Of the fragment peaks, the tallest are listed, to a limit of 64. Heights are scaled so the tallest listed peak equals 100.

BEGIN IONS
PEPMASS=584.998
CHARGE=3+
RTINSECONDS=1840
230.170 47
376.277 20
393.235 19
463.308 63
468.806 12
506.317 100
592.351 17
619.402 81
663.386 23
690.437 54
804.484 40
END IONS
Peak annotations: y1 +K(+229.16) = 376.277, y2 +S = 463.308, y3 +E = 592.351, y4 +A = 663.386, b1 +(+229.16)-Y = 393.235, b2 +L = 506.317, b3 +I = 619.402, b4 +A = 690.437, b5 +N = 804.484, intact tag = 230.170
Best hit: (+229.16)-YLIANASQAESK(+229.16) (confidence 0.99)
PTMs: a TMT 6/10/11-plex tag on the N-terminus and a TMT 6/10/11-plex tag on K12 | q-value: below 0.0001 | Protein match: 14-3-3 protein beta/alpha-B (ywhabb, Q7T356) | Residues: 104-115 | Taxon: Danio rerio | Precursor neutral mass: 1751.972 Da

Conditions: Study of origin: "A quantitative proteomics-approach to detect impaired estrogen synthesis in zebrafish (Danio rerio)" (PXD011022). Species: Danio rerio. Conditions of this sample: material: testis; time: 21 days exposure. The digestion used trypsin. Acquisition was done on Q Exactive.